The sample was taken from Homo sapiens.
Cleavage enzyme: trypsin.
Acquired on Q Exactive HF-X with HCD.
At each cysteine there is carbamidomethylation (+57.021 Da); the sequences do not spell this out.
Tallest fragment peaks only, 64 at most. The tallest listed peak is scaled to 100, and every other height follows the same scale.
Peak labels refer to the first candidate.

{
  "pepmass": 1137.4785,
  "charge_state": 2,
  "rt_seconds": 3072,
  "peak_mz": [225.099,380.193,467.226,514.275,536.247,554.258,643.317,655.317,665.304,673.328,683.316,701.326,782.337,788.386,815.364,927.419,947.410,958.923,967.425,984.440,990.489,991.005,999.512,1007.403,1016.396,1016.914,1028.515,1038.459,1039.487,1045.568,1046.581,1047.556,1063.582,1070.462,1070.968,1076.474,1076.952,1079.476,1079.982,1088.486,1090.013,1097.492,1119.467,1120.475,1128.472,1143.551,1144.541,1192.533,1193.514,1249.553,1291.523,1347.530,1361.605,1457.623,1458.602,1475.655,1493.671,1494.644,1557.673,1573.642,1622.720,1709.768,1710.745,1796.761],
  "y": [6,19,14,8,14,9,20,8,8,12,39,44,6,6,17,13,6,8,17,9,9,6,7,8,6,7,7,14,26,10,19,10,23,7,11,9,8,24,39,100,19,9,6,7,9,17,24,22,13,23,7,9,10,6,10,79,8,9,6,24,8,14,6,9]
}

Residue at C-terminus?
Arginine (R)

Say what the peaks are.
1088.49: parent-H3PO4++
1475.66: y16-H3PO4
701.33: b6
683.32: b6-H2O
1573.64: y16
1249.55: y14-H3PO4
1192.53: y13-H3PO4
643.32: y6
380.19: b3
967.43: y20-H3PO4++
815.36: y8
1709.77: y18-H3PO4
536.25: b5-H2O
467.23: b4
1038.46: y11-H3PO4
927.42: b8
673.33: a6
1361.61: b14-H3PO4
1128.47: parent-H2O++
984.44: b9
1347.53: y14
554.26: b5
1007.40: y20-H2O++
1622.72: y17-H3PO4
514.28: y5
225.10: HS internal

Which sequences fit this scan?
LEHSSFPEGPGPGS(ph)GDEANGPR (very strong, 99%)